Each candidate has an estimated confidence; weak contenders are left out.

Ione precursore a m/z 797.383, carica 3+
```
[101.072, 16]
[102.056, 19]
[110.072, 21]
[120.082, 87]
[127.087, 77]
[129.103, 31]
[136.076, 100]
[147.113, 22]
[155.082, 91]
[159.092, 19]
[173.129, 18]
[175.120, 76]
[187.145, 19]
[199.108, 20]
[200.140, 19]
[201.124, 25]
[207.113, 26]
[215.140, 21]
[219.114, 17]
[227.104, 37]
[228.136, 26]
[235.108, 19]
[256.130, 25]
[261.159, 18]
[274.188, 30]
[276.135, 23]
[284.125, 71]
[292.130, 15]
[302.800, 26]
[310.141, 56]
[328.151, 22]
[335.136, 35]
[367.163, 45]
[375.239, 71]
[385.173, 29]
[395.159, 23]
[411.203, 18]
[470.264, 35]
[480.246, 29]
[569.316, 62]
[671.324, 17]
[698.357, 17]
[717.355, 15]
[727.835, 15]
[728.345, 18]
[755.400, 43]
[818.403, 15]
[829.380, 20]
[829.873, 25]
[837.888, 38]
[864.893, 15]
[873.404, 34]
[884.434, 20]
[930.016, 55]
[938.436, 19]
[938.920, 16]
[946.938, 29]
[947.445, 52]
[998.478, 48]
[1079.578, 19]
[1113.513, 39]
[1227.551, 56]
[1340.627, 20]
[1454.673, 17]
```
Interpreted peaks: 102.056 is immonium E; 110.072 is immonium H; 120.082 is immonium F; 127.087 is a2; 136.076 is immonium Y; 155.082 is b2; 159.092 is immonium W; 173.129 is internal TV-CO; 175.120 is y1; 187.145 is internal TL-CO; 199.108 is internal PE-CO; 200.140 is internal NL-CO; 201.124 is internal TV; 215.140 is internal TL; 219.114 is internal FA; 227.104 is internal PE; 228.136 is internal NL; 256.130 is a3; 261.159 is internal LF; 274.188 is y2; 276.135 is internal FAG; 284.125 is b3; 292.130 is internal AGY; 310.141 is internal PET-H2O; 328.151 is internal PET; 335.136 is internal GYN; 367.163 is b4-H2O; 375.239 is y3; 385.173 is b4; 480.246 is b5-H2O; 569.316 is y4; 698.357 is b7-H2O; 727.835 is y11²⁺; 755.400 is y5; 829.380 is y13-NH3²⁺; 837.888 is y13²⁺; 864.893 is y14-NH3²⁺; 873.404 is y14²⁺; 884.434 is y6; 938.436 is y15-NH3²⁺; 946.938 is y15²⁺; 947.445 is y15²⁺ 13C; 998.478 is y7; 1113.513 is y8; 1227.551 is y9; 1340.627 is y10; 1454.673 is y11
Best hit: GPETLFAGYNLNDNEWH[+57.0215]TVR
Probability correct: 90%
Modified residues: carbamidomethylation on H17; Elemental formula: C106H152N30O34; Calculated monoisotopic mass: 2389.1087 Da; Matched intensity: 81%

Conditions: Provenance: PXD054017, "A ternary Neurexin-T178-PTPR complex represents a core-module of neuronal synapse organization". The study's record names Mus musculus and Rattus norvegicus. Protease for the digest: trypsin. Dissociation method: HCD.